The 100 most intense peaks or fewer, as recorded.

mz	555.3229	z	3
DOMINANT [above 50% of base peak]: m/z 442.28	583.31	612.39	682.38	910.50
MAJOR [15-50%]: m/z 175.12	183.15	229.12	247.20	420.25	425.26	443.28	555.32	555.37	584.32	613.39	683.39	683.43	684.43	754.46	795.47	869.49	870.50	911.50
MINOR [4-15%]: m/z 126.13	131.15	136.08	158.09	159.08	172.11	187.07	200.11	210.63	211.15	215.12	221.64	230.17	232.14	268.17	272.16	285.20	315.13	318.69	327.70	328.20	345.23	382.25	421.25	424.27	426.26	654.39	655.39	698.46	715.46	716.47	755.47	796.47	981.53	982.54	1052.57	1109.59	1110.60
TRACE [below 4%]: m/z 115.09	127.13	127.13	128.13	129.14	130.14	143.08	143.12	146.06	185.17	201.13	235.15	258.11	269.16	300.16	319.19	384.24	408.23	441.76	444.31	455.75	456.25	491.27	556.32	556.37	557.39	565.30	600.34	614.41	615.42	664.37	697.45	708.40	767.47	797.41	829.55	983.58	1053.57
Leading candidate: (+229.16)-W(+3.99)YVIDAAGLPLGR
Confidence: very likely, 90%
Not ruled out: none
Modified residues: a TMT 6/10/11-plex tag on the N-terminus and oxidation to kynurenine on W1 | Chemical formula: C75[13C]4H123N18[15N]O20 | Calculated monoisotopic mass: 1662.9296 Da | Mass error: +10.3 ppm | Share of listed intensity explained: 85% | Backbone bonds with an ion: 12 of 12 | Source protein: Large ribosomal subunit protein uL13 (rplM, B8FW04)
Labelled peaks:
* 115.09 = int(AA-CO)
* 126.13 = reporter
* 127.13 = reporter
* 127.13 = reporter
* 128.13 = reporter
* 129.14 = reporter
* 130.14 = reporter
* 131.15 = reporter
* 136.08 = imm(Y)
* 143.08 = int(AA)
* 158.09 = y1-NH3
* 159.08 = int(DA-CO)
* 175.12 = y1
* 183.15 = int(LP-CO)
* 187.07 = int(DA)
* 200.11 = int(AAG)
* 201.13 = int(ID-CO)
* 211.15 = int(LP)
* 215.12 = y2-NH3
* 221.64 = y4++
* 229.12 = int(ID)
* 230.17 = tag ion
* 232.14 = y2
* 258.11 = int(DAA)
* 268.17 = int(GLP)
* 300.16 = int(IDA)
* 315.13 = int(DAAG)
* 345.23 = y3
* 420.25 = b1
* 421.25 = b1 isotope
* 424.27 = y4-H2O
* 425.26 = y4-NH3
* 426.26 = y4-NH3 isotope
* 442.28 = y4
* 443.28 = y4 isotope
* 555.32 = p+++
* 565.30 = b2-H2O
* 583.31 = b2
* 584.32 = b2 isotope
* 612.39 = y6
* 613.39 = y6 isotope
* 654.39 = a3
* 655.39 = a3 isotope
* 664.37 = b3-H2O
* 682.38 = b3
* 683.39 = b3 isotope
* 683.43 = y7
* 684.43 = y7 isotope
* 754.46 = y8
* 755.47 = y8 isotope
* 767.47 = a4
* 795.47 = b4
* 796.47 = b4 isotope
* 869.49 = y9
* 870.50 = y9 isotope
* 910.50 = b5
* 911.50 = b5 isotope
* 981.53 = b6
* 982.54 = b6 isotope
* 1052.57 = b7
* 1053.57 = b7 isotope
* 1109.59 = b8
* 1110.60 = b8 isotope

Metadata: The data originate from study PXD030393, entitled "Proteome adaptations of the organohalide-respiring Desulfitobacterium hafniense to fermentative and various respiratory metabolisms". The sample under study is from Desulfitobacterium hafniense DCB-2. Sample conditions: strain: DCB-2; material: cells; extract: OFF-Gel peptide fraction; fraction: 07. Enzymatic digestion was performed using trypsin. Instrument: Orbitrap Fusion Lumos, HCD.